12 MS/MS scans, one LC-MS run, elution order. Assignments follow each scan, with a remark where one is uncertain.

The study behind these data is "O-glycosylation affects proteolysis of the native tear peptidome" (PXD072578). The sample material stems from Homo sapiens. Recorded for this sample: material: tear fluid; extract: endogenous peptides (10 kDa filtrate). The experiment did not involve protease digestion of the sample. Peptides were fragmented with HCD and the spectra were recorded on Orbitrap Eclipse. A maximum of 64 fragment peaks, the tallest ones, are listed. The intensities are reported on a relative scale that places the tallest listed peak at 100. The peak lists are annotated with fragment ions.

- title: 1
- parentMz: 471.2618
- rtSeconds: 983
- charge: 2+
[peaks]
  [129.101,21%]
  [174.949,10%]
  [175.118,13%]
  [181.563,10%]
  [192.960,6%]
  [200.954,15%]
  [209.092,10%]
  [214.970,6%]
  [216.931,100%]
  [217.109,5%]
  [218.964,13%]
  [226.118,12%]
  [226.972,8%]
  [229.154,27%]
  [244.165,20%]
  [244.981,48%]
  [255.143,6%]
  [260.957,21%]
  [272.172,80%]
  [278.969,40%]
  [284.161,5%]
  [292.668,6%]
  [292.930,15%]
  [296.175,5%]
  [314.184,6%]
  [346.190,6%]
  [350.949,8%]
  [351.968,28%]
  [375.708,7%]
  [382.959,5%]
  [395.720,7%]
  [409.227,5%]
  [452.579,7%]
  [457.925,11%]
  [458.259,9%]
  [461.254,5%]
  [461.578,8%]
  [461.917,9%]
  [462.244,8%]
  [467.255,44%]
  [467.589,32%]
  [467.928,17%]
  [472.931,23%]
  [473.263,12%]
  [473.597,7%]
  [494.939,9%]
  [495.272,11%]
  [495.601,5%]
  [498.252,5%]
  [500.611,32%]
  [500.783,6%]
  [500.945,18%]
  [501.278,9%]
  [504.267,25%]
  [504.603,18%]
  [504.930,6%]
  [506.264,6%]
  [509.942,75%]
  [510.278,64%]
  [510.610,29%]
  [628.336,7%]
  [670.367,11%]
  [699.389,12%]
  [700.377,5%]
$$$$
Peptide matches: unassigned

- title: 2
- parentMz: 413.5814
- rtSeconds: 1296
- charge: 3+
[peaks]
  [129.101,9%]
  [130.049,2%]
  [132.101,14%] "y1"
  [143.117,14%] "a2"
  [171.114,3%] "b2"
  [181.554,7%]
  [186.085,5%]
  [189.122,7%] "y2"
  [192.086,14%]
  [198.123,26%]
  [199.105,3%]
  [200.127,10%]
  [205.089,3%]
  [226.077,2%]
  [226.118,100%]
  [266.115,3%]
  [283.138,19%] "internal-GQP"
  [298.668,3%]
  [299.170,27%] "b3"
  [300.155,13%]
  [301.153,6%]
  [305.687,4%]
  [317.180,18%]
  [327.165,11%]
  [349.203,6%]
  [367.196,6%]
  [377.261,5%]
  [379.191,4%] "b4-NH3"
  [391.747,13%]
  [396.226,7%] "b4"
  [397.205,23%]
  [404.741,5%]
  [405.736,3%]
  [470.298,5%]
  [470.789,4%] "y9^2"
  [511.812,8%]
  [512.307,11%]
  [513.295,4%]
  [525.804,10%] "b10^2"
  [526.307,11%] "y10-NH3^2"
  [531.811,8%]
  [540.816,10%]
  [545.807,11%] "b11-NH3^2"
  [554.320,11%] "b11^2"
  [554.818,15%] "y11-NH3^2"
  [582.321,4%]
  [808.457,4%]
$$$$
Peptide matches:
#1 LGQPLTGRRAGL, probability 40%
#2 ANLPIRQRTGI, probability 35%
#3 another sequence or form, probability 25%
The evidence is split between these peptides.

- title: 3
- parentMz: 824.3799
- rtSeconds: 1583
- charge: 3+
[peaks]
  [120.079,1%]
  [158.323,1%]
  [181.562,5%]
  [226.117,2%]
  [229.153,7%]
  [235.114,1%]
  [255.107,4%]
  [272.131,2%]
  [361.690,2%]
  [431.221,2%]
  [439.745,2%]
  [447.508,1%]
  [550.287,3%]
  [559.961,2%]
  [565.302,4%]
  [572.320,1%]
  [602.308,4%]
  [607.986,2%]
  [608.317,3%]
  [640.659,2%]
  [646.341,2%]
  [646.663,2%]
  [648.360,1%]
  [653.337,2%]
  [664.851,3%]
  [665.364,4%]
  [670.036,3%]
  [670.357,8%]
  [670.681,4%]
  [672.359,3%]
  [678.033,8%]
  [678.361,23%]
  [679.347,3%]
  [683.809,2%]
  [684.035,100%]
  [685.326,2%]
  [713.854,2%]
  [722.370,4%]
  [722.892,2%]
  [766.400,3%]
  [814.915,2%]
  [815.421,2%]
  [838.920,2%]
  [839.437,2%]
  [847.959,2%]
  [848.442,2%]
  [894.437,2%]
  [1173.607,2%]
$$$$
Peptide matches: not identified

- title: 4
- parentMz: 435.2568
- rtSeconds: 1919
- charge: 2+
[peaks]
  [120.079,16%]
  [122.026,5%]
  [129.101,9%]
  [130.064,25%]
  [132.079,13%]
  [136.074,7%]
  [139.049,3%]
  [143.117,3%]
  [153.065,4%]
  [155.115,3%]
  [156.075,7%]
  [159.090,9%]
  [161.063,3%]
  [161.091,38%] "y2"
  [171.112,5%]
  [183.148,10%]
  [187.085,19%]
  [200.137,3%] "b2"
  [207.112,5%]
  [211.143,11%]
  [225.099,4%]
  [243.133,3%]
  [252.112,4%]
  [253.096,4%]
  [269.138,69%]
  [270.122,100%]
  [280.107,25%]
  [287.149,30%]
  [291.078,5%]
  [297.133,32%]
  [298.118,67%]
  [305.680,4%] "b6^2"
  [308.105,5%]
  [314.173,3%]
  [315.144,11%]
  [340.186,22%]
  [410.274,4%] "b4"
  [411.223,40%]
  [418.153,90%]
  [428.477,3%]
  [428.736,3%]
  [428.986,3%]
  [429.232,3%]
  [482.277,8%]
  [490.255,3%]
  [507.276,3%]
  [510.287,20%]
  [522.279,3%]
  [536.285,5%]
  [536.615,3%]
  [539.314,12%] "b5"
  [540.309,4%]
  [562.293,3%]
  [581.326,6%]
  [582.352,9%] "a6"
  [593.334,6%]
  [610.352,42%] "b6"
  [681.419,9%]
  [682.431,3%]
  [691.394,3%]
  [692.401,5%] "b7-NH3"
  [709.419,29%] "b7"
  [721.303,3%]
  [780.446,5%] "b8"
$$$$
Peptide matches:
#1 KAPLEAVAA, probability 95%
Error: -3.2 ppm; Intensity explained: 16%; Taxon: Homo sapiens; Stretches of unproven order: K1-A2, P3-L4

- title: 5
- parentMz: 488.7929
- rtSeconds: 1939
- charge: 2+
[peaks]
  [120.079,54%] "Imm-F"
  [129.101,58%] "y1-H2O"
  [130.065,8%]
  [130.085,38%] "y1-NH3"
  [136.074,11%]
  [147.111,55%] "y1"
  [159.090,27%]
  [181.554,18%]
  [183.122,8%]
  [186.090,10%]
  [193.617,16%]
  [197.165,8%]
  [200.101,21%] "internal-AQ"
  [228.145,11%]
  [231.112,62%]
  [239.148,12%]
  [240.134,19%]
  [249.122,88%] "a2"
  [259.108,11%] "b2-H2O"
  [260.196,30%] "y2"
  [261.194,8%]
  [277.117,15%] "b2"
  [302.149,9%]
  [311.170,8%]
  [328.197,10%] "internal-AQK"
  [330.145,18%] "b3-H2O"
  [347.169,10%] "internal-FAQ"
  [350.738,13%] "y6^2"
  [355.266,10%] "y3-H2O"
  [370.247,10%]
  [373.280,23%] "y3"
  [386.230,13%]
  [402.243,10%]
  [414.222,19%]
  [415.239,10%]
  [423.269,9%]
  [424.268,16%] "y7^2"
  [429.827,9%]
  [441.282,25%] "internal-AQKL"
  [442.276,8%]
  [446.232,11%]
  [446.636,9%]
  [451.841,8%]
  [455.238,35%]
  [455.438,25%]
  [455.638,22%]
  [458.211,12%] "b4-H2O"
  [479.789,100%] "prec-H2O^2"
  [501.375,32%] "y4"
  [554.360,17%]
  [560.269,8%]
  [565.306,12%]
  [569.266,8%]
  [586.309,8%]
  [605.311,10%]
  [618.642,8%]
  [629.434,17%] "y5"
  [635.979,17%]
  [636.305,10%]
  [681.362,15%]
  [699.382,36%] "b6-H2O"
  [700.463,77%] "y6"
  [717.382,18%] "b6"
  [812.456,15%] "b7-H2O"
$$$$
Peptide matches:
#1 EFAQKLLK, probability 99%
Error: -4.2 ppm; Intensity explained: 60%; Taxon: Homo sapiens; Stretches of unproven order: none

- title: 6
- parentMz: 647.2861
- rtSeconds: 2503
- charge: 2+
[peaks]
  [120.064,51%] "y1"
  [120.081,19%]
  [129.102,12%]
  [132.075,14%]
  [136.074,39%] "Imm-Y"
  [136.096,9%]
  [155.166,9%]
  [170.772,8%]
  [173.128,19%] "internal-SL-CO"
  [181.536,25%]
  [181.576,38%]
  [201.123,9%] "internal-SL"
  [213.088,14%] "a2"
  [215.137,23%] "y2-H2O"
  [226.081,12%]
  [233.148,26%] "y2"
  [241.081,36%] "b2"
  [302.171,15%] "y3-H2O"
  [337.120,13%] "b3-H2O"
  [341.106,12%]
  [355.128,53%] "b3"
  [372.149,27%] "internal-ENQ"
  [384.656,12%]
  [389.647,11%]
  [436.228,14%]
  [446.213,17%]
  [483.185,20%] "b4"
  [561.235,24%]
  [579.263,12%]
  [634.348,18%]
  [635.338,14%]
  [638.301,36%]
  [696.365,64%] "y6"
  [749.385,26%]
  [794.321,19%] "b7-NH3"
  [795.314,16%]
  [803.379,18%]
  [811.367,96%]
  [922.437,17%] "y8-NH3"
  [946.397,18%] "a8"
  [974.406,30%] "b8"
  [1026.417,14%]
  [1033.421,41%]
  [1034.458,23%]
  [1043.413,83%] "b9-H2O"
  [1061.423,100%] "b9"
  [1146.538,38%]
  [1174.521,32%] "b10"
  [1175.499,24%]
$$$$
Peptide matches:
#1 [Gln->pyro-Glu]-QENQDGRYSLT, probability 98%
Error: -4.4 ppm; Intensity explained: 54%; Taxon: Homo sapiens; Stretches of unproven order: Q1-E2, G6-Y8

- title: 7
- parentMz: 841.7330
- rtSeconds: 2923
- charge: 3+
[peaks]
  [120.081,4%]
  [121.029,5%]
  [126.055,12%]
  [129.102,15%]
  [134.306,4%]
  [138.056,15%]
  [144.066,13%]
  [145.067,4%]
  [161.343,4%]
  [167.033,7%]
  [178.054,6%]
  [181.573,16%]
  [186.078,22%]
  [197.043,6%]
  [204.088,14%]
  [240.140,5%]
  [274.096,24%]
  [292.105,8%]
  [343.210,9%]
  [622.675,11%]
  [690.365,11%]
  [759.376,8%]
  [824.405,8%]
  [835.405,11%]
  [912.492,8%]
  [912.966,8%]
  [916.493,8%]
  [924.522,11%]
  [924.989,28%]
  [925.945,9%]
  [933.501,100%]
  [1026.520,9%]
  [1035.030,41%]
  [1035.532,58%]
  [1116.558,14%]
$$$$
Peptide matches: no confident match

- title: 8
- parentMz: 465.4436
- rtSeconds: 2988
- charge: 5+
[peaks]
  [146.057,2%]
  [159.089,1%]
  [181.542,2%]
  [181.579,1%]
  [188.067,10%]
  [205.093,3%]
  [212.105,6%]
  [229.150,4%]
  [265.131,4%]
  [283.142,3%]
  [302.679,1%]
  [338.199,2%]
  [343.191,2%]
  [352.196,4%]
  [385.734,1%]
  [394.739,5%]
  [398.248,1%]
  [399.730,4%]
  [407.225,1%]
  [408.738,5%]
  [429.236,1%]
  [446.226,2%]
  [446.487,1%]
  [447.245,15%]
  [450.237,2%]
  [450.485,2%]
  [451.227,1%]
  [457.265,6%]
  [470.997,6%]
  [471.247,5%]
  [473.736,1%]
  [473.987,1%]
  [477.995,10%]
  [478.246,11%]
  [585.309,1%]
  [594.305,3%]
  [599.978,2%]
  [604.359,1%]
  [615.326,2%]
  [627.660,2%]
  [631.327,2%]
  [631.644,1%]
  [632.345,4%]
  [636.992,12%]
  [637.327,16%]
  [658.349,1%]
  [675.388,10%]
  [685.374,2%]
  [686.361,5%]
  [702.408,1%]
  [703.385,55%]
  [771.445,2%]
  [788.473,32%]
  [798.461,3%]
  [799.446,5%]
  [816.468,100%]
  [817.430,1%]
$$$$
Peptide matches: unassigned

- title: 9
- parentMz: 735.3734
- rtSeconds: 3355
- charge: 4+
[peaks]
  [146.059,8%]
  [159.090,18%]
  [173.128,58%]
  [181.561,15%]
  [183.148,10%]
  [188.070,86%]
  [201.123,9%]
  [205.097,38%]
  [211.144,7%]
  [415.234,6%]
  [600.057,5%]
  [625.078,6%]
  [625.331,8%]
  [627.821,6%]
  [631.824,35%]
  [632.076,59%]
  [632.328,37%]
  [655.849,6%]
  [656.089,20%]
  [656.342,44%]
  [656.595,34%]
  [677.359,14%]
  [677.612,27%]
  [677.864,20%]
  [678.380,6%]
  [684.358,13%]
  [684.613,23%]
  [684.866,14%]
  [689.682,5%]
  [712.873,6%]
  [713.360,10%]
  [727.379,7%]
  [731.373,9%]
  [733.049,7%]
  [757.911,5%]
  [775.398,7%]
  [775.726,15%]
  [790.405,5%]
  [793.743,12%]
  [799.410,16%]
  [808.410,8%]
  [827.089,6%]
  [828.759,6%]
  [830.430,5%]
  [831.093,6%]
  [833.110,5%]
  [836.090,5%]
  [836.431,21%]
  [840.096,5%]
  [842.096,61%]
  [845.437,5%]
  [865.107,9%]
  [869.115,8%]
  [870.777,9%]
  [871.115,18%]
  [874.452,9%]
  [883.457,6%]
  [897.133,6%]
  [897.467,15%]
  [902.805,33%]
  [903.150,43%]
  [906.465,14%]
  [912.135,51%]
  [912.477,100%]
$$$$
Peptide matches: no peptide assigned

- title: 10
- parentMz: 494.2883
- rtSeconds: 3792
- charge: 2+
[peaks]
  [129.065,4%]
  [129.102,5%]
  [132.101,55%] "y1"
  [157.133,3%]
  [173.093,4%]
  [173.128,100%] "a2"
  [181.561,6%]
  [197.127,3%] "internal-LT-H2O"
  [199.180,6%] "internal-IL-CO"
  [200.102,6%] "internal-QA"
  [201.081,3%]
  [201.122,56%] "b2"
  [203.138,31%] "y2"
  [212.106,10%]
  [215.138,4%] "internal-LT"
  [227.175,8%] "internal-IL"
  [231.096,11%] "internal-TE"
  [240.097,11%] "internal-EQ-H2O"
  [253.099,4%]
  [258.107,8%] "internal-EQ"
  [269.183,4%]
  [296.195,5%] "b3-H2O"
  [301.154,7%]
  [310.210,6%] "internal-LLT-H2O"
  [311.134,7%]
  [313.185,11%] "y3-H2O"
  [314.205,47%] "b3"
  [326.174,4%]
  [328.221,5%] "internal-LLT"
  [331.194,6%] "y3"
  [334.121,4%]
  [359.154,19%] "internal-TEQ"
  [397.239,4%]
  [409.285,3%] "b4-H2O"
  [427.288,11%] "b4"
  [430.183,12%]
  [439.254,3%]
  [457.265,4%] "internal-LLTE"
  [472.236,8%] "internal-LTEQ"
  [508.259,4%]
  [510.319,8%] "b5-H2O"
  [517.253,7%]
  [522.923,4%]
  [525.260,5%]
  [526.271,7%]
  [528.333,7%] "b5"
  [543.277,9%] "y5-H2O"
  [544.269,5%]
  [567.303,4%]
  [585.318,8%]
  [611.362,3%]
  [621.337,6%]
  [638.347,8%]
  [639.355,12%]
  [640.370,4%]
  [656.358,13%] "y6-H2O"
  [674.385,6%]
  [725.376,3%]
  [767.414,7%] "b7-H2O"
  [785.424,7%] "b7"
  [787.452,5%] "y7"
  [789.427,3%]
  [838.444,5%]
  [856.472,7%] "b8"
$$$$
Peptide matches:
#1 SILLTEQAL, probability 95%
Error: -2.8 ppm; Intensity explained: 73%; Taxon: Homo sapiens; Stretches of unproven order: S1-I2

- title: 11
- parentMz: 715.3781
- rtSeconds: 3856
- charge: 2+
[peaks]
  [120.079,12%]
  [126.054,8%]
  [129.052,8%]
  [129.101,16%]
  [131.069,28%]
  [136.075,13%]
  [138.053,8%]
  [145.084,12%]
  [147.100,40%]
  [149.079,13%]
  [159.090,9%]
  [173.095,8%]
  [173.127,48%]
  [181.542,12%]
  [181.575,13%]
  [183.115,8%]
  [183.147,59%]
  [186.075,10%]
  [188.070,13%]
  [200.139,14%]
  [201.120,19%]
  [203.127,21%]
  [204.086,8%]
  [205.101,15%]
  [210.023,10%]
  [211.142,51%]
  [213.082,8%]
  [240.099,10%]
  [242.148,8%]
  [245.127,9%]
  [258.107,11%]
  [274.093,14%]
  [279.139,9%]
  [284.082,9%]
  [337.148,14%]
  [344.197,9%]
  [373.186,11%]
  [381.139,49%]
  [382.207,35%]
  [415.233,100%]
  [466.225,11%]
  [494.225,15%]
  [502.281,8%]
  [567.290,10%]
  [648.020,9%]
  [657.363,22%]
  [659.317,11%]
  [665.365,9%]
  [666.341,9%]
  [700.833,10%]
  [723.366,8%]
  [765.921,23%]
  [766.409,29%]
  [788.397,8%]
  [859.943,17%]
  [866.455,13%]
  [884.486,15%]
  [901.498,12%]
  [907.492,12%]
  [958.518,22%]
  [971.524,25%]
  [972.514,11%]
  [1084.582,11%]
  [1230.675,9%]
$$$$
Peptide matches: not identified

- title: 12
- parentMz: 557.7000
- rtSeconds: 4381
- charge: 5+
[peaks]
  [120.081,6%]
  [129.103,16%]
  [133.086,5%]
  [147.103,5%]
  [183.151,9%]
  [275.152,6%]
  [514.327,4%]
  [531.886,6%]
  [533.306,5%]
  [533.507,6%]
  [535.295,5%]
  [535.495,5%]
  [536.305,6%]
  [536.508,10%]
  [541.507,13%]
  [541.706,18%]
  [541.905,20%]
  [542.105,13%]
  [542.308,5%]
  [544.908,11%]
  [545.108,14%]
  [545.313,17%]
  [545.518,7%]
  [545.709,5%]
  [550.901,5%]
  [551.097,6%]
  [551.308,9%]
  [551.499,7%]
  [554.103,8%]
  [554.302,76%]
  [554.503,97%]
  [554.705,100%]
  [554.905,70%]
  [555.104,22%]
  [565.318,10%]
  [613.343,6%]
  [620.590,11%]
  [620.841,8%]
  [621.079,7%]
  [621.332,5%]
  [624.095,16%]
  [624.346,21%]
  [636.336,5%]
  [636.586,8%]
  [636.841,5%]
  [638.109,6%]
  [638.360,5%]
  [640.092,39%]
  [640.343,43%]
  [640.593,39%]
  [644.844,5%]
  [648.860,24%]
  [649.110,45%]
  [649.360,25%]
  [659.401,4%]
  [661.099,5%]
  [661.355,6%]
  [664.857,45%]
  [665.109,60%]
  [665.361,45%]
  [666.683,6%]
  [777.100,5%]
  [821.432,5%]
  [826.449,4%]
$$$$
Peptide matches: unknown